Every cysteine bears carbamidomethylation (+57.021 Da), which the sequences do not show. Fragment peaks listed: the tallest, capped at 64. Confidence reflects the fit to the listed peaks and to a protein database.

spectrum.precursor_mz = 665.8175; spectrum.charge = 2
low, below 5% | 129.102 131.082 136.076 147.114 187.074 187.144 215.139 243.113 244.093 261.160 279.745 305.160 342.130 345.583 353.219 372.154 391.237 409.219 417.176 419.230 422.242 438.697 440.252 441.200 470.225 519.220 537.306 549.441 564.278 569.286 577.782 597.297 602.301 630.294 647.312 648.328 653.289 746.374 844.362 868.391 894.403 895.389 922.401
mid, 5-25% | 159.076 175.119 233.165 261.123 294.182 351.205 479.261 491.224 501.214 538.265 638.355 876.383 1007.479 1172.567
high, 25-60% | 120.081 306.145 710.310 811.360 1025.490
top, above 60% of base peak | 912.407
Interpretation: SAFLTTGDESFR, 0.99
Monoisotopic mass: 1329.6201 Da
Protein: UPF0488 protein CG14286 (LOC113505139, A0A7E5WSA6)
Protein's organism: Trichoplusia ni
Measured neutral mass: 1329.620 Da
Residues whose order the peaks leave open: S1-A2, S10-F11
Peak annotations: imm F at 120.081, a2 at 131.082, b2 at 159.076, y1 at 175.119, internal-LT-CO at 187.144, internal-LT at 215.139, internal-FL-CO at 233.165, internal-FL at 261.160, y2-NH3 at 305.160, b3 at 306.145, a4 at 391.237, y3 at 409.219, b4 at 419.230, y4 at 538.265, y10-H2O^2 at 577.782, y5 at 653.289, y6 at 710.310, y7 at 811.360, y8-H2O at 894.403, y8 at 912.407, y9-H2O at 1007.479, y9 at 1025.490, y10 at 1172.567

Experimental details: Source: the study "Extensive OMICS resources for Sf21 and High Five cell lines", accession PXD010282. Species listed for the study: Spodoptera frugiperda and Trichoplusia ni. The sample: strain: High Five; material: cells; extract: tryptic peptides, high pH reversed-phase prefractionated; method: MaxQuant Andromeda peak list, HCD FTMS. For digestion, trypsin was used. Charge deconvolution was applied to those fragments whose charge was readable.